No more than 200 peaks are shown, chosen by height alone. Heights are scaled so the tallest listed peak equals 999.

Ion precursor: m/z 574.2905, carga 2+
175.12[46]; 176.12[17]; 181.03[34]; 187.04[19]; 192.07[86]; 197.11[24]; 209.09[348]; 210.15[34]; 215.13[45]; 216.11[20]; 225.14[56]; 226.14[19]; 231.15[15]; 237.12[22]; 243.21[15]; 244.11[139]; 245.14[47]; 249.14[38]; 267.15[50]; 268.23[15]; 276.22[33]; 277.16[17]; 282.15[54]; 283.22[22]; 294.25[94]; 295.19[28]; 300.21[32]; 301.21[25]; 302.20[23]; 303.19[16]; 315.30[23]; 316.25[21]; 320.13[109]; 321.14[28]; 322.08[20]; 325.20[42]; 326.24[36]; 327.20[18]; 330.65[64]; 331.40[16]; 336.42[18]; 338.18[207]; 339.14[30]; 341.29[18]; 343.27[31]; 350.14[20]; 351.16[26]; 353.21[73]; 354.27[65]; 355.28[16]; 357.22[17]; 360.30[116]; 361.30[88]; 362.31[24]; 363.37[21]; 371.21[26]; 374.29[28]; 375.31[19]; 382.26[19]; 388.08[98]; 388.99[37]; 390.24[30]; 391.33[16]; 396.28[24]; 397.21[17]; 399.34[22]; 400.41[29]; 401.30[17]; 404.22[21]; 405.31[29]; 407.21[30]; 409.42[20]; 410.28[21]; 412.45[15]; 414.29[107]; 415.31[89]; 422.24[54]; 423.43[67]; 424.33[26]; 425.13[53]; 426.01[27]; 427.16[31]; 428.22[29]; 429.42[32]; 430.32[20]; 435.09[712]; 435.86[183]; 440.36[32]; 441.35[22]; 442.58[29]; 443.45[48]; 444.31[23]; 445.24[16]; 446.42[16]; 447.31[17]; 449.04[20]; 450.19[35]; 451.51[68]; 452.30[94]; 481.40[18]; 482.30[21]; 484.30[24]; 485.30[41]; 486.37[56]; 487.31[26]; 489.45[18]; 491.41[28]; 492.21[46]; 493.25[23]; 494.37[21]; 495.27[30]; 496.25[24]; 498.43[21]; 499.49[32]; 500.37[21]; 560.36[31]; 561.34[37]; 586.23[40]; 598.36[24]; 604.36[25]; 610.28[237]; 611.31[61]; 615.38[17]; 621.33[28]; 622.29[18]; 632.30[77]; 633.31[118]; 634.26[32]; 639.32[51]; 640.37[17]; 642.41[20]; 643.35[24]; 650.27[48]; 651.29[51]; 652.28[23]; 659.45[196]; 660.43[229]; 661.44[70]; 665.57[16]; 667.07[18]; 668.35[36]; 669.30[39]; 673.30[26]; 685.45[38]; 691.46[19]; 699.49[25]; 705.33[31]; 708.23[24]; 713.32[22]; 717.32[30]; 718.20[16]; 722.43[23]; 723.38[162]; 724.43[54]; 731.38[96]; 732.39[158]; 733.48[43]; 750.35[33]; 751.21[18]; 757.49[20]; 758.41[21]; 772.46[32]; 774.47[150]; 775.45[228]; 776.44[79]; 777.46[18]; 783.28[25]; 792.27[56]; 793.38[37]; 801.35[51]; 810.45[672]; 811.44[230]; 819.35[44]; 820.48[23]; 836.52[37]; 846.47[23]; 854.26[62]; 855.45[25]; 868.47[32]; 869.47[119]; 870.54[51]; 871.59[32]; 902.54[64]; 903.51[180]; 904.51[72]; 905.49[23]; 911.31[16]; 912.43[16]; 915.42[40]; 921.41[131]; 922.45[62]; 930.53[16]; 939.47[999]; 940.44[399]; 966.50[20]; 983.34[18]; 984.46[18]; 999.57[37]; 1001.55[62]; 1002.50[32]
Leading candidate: AHESLTSQFK
Reliability: high, 99%
Calculated monoisotopic mass: 1146.5669 Da
Error: -0.4 ppm
Bond coverage: 8 of 9
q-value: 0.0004
Measured neutral mass: 1146.566 Da
Order not shown by the fragments: A1-H2
Interpreted peaks: 294.25: y2 | 422.24: y3 | 610.28: y5 | 723.38: y6 | 810.45: y7 | 939.47: y8 | 209.09: b2 | 338.18: b3 | 425.13: b4 | 639.32: b6 | 1001.55: b9 | 705.33: y6-H2O | 921.41: y8-H2O | 192.07: b2-NH3 | 320.13: b3-H2O | 407.21: b4-H2O | 621.33: b6-H2O | 640.37: b6 isotope | 724.43: y6 isotope | 811.44: y7 isotope | 940.44: y8 isotope | 1002.50: b9 isotope

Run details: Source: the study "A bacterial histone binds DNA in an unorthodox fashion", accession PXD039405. Conditions of this sample: organism: Bdellovibrio bacteriovorus; material: cells; extract: sucrose gradient top fraction (soluble cytosolic proteins); method: LTQ Orbitrap Velos, CID, 120 min stepped gradient. Digestion: trypsin. MS2 fragmentation method: CID. Fragment masses are of low resolution, good to about 0.5 m/z.